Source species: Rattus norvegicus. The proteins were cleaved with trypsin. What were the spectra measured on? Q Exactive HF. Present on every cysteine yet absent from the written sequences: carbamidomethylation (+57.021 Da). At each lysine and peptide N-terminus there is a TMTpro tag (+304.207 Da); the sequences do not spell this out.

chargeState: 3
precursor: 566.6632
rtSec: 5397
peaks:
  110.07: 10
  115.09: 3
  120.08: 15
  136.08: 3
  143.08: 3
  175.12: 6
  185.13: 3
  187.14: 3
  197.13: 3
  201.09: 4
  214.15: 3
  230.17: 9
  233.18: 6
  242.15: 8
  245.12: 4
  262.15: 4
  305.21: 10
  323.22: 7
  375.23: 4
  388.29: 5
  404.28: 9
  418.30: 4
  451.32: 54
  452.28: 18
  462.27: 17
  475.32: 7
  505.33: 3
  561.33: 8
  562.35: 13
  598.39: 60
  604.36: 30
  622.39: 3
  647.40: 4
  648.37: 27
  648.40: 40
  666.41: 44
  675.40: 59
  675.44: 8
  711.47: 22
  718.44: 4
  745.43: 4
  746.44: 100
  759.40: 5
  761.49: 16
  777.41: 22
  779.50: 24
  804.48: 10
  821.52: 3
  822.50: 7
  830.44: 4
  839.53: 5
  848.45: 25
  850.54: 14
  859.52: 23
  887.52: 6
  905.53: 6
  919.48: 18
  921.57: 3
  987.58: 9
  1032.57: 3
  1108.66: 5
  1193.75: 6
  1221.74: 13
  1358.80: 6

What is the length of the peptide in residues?
13 residues in total.

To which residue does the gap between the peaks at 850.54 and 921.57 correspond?
Delta = 71.03; match: alanine (A) (residue mass 71.04).

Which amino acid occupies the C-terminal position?
Arginine, written R.

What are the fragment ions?
imm F at 120.08 | y1 at 175.12 | y2-NH3 at 245.12 | y2 at 262.15 | whole tag at 305.21 | y3 at 375.23 | b1 at 452.28 | y4 at 462.27 | y5 at 561.33 | y6 at 648.37 | b3-H2O at 648.40 | b3 at 666.41 | y7-H2O at 759.40 | b4-H2O at 761.49 | y7 at 777.41 | b4 at 779.50 | y8-H2O at 830.44 | y8 at 848.45 | b5 at 850.54 | y9 at 919.48 | b6 at 921.57 | y10 at 1032.57

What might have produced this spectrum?
FITLAAESVSLSR
Chance of being right: 99%

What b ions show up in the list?
b1, b3, b4, b5 and b6.

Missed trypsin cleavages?
No site was missed.

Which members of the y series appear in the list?
y1, y2, y3, y4, y5, y6, y7, y8, y9 and y10.

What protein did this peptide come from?
Ribosomal protein S6 kinase related (Bltp2, F1LSX1), residues 749 to 761 (shared; other genes: 1).